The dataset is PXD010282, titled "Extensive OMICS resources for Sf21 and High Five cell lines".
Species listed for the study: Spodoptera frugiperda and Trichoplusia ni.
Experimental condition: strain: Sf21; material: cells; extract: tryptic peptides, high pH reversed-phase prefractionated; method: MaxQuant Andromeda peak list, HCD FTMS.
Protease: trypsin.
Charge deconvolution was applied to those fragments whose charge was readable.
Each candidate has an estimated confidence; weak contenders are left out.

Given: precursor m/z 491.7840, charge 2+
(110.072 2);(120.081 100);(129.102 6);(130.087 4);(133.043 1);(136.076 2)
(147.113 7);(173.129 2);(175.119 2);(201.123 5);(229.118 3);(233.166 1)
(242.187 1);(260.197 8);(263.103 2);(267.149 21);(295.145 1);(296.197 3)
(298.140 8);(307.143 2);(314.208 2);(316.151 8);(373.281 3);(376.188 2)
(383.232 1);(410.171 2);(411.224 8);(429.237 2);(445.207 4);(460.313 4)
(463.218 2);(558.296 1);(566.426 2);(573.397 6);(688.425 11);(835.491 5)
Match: FFDLSLLK, probability 0.99
PTMs: none; Calculated mass: 981.5535 Da; Precursor mass error: -0.1 ppm; Bonds covered: 7 of 7; Observed mass: 981.553 Da
Fragment ions: immonium F 120.081, y1-H2O 129.102, y1-NH3 130.087, y1 147.113, int LS-CO 173.129, int LS 201.123, int DL 229.118, y2-H2O 242.187, y2 260.197, int FD 263.103, a2 267.149, b2 295.145, int LSL-H2O 296.197, int DLS-H2O 298.140, int LSL 314.208, int DLS 316.151, y3 373.281, int FDL 376.188, b3 410.171, int DLSL 429.237, y4 460.313, int FDLS 463.218, y5 573.397, y6 688.425, y7 835.491